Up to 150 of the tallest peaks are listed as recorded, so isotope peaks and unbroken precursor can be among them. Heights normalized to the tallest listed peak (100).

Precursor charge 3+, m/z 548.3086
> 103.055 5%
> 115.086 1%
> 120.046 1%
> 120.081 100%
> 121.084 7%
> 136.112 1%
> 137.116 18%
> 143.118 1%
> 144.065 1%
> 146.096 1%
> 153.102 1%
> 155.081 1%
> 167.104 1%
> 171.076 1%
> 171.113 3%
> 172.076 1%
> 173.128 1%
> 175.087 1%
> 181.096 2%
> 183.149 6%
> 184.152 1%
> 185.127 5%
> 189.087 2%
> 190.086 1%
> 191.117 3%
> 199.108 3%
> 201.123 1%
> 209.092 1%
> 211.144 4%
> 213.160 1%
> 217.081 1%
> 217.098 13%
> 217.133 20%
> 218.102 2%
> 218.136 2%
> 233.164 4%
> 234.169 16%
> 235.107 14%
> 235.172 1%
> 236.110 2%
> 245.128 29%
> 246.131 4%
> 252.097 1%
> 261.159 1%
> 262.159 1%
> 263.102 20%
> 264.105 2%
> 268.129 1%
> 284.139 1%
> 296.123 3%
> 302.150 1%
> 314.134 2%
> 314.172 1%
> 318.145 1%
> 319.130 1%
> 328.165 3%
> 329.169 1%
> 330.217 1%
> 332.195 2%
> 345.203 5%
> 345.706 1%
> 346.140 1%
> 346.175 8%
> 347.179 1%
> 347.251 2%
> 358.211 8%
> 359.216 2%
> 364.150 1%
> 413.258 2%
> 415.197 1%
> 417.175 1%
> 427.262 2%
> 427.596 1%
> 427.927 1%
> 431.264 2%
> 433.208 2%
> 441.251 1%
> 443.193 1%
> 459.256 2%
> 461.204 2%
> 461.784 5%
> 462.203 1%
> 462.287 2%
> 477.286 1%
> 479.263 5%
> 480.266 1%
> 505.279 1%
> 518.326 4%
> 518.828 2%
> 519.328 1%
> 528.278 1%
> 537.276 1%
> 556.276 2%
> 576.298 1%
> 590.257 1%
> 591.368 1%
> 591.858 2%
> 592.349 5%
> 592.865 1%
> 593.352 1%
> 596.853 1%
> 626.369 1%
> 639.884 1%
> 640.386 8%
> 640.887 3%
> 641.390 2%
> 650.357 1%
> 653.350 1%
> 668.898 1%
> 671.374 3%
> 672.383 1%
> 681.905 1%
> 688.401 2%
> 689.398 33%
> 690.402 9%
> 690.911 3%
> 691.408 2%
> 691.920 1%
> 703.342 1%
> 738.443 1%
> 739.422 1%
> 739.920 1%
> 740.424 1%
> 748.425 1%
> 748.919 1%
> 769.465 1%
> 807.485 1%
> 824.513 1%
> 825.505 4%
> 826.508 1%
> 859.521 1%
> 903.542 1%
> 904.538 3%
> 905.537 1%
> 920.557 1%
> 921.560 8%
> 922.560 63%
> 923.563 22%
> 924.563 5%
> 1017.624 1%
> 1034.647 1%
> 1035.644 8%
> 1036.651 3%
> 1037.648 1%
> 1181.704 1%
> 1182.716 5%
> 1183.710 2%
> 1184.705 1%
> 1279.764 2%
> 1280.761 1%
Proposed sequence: FDTPFLPK[Label:13C(6)15N(2)]PLFFR[Label:13C(6)15N(4)]
Confidence: 0.99
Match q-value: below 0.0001 | Residues whose order the peaks leave open: none
Fragment assignments:
120.081,F immonium
121.084,F immonium iso1
171.113,int(TP-CO)
181.096,int(TP-H2O)
183.149,int(LP-CO)
184.152,int(LP-CO) iso1
185.127,y1
189.087,int(DT-CO)
199.108,int(TP)
211.144,int(LP)
217.081,int(DT)
217.133,int(PF-CO)
218.136,int(PF-CO) iso1
233.164,int(FL-CO)
234.169,int(PK[Label:13C(6)15N(2)])
235.107,a2
235.172,int(PK[Label:13C(6)15N(2)]) iso1
236.110,a2 iso1
245.128,int(PF)
246.131,int(PF) iso1
261.159,int(FL)
263.102,b2
264.105,b2 iso1
296.123,int(DTP-H2O)
314.134,int(DTP)
328.165,int(TPF-H2O)
329.169,int(TPF-H2O) iso1
332.195,y2
345.203,y5++
345.706,y5++ iso1
346.140,b3-H2O
346.175,int(TPF)
347.179,int(TPF) iso1
347.251,int(LPK[Label:13C(6)15N(2)])
358.211,int(PFL)
359.216,int(PFL) iso1
364.150,b3
413.258,y6++
427.262,y10+++
427.596,y10+++ iso1
427.927,y10+++ iso2
433.208,a4
443.193,b4-H2O
459.256,int(TPFL)
461.204,b4
461.784,y7++
462.203,b4 iso1
462.287,y7++ iso1
479.263,y3
480.266,y3 iso1
505.279,int(PLFF)
518.326,y8++
518.828,y8++ iso1
519.328,y8++ iso2
590.257,b5-H2O
591.858,y9++
592.349,y4
593.352,y4 iso1
640.386,y10++
640.887,y10++ iso1
641.390,y10++ iso2
681.905,y11-H2O++
689.398,y5
690.402,y5 iso1
691.408,y5 iso2
703.342,b6-H2O
738.443,int(PK[Label:13C(6)15N(2)]PLFF)
739.422,y12-H2O++
739.920,y12-H2O++ iso1
740.424,y12-H2O++ iso2
748.425,y12++
748.919,y12++ iso1
825.505,y6
826.508,y6 iso1
922.560,y7
923.563,y7 iso1
924.563,y7 iso2
1035.644,y8
1036.651,y8 iso1
1037.648,y8 iso2
1182.716,y9
1183.710,y9 iso1
1184.705,y9 iso2
1279.764,y10
1280.761,y10 iso1

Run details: Material from Homo sapiens was analysed. The sample: strain: HEK293T; material: nuclear extract pull-down; extract: mononucleosome pull-down, in-gel digest; bait: H2AK119ub1 mononucleosome and unmodified H2A mononucleosome mixed. Digestion protease: trypsin. Instrument and fragmentation method: Q Exactive, HCD.